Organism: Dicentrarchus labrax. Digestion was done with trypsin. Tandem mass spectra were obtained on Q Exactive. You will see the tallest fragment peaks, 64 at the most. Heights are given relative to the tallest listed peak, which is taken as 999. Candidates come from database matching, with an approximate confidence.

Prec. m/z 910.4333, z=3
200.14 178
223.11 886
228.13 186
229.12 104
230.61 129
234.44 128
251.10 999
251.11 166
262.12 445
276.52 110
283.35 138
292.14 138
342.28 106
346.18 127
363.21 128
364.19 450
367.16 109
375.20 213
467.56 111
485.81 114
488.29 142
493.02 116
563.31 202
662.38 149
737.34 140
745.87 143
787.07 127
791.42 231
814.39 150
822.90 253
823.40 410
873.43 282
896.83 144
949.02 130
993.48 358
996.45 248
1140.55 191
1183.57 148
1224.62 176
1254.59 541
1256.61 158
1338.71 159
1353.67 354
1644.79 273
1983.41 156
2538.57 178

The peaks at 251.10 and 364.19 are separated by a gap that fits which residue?
Gap 113.09: leucine or isoleucine (L/I), residue mass 113.08.

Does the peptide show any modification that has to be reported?
No reportable modification.

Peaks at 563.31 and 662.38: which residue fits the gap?
That is a gap of 99.07, so it matches valine (V) (residue mass 99.07).

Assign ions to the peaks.
int NI-CO	200.14
a_2	223.11
int NI	228.13
int EV	229.12
b_2	251.10
int FN	262.12
int PGH	292.14
b_3-H2O	346.18
b_3	364.19
int LFN	375.20
int LFNI	488.29
y_5	563.31
y_6	662.38
y_13-NH3²⁺	737.34
y_13²⁺	745.87
y_7	791.42
y_15-NH3²⁺	814.39
y_15²⁺	822.90
y_15²⁺ M+1	823.40
y_16²⁺	873.43
y_9	993.48
y_18²⁺	996.45
y_10	1140.55
y_11	1254.59
y_12	1353.67
y_15	1644.79

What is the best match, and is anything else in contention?
SYLFNIMDTPGHVNFSDEVTSSIR (confidence 0.99)

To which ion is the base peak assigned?
The peak at m/z 251.10 belongs to b_2, i.e. the first 2 residues (SY), charge 1+.